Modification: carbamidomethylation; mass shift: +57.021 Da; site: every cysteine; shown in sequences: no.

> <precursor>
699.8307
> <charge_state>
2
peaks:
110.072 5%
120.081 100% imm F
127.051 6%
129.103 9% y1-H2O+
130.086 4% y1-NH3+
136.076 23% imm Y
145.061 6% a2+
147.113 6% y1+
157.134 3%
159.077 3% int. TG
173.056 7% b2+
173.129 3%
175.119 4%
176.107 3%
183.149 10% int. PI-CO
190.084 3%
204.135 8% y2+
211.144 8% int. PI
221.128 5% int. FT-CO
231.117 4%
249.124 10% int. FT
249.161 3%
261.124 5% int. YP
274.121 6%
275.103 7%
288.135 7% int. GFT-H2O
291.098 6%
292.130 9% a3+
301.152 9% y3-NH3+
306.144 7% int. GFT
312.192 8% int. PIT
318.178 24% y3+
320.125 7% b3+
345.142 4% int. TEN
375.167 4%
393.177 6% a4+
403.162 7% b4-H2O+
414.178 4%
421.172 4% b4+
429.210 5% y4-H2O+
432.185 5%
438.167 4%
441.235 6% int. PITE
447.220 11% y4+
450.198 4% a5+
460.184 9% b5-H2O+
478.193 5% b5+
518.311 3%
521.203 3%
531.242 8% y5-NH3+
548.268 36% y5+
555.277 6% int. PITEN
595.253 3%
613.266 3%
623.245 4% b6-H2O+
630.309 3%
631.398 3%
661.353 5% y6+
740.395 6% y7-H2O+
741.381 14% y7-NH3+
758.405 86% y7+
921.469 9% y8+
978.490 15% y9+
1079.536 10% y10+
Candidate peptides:
  N[Deamidated]GFTGYPITENGK (0.99)
Molecular formula: C62H91N15O22
Share of listed intensity explained: 86%
Backbone bonds with an ion: 11 of 12

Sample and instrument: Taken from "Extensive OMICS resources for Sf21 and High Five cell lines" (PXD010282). Species listed for the study: Spodoptera frugiperda and Trichoplusia ni. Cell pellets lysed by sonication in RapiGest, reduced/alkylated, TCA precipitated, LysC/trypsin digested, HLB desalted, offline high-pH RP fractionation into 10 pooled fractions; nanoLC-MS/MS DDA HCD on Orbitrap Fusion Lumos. Conditions of this sample: strain: Sf21; material: cells; extract: tryptic peptides, high pH reversed-phase prefractionated; method: MaxQuant Andromeda peak list, HCD FTMS. Proteolysis was carried out with trypsin. Fragment m/z values are singly charged equivalents where a charge could be assigned, and as recorded otherwise.